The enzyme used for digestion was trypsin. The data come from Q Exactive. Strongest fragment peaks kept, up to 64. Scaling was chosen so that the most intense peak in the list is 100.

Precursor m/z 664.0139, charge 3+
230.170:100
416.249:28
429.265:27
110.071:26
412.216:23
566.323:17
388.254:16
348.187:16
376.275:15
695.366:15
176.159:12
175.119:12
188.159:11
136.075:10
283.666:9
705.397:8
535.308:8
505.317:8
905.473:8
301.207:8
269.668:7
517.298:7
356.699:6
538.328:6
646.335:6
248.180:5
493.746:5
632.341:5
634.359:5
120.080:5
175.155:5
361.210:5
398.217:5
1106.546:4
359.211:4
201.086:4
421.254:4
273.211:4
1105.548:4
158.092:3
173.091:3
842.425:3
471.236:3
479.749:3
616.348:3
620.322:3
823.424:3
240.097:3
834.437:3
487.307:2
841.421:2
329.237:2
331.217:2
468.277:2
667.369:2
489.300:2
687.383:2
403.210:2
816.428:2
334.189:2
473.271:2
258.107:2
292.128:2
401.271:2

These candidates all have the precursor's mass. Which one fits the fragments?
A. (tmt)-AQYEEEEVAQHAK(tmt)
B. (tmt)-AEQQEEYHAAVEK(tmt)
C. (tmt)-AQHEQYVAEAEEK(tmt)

Answer: C, (tmt)-AQHEQYVAEAEEK(tmt). Per candidate, the matched b and y ions number 3 for A, 3 for B and 15 for C.

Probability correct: 99%
Annotated peaks: 376.275 [y1], 505.317 [y2], 634.359 [y3], 705.397 [y4], 834.437 [y5], 905.473 [y6], 301.207 [b1], 429.265 [b2], 566.323 [b3], 283.666 [b3++], 695.366 [b4], 348.187 [b4++], 823.424 [b5], 412.216 [b5++], 493.746 [b6++], 487.307 [y2-H2O], 616.348 [y3-H2O], 687.383 [y4-H2O], 816.428 [y5-H2O], 403.210 [b5-H2O++], 273.211 [a1], 401.271 [a2], 538.328 [a3], 667.369 [a4], 173.091 [int AE-CO], 201.086 [int AE], 240.097 [int EQ-H2O], 258.107 [int EQ], 292.128 [int QY], 110.071 [Imm-H], 136.075 [Imm-Y], 230.170 [whole tag]